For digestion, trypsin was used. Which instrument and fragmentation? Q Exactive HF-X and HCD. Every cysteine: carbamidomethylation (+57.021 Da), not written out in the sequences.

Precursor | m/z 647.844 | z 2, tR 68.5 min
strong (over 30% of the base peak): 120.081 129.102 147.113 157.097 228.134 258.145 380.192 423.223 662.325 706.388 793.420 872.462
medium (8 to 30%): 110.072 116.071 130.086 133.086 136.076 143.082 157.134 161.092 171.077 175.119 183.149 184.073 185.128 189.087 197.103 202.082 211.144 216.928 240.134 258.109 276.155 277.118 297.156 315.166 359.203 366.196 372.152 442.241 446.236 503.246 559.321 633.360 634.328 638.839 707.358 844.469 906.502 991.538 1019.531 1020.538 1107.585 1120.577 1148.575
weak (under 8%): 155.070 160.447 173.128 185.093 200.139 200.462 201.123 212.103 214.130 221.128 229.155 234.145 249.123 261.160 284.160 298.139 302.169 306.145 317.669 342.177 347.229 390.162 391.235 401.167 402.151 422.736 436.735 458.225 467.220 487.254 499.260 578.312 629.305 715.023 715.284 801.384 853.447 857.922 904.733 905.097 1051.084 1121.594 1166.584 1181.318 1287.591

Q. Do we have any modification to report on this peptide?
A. The answer is no.

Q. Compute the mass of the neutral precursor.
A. The expression (m/z − 1.00728) × 2 evaluates to 1293.673 Da.

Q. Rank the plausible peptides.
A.
1. GRLDGYPLFEK [firm]

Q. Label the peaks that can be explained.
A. F immonium (120.08); y_1-H2O (129.10); y_1-NH3 (130.09); Y immonium (136.08); y_1 (147.11); b_2-NH3 (197.10); b_2 (214.13); y_2-H2O (258.15); y_2 (276.16); b_7++ (380.19); y_3 (423.22); b_8++ (436.74); b_4 (442.24); int PLFE (487.25); b_5 (499.26); y_5 (633.36); a_6 (634.33); p-H2O++ (638.84); b_6 (662.33); a_8 (844.47); y_7 (853.45); b_8 (872.46); a_9 (991.54); b_9 (1019.53); b_9 iso1 (1020.54); a_10 (1120.58); b_10 (1148.58)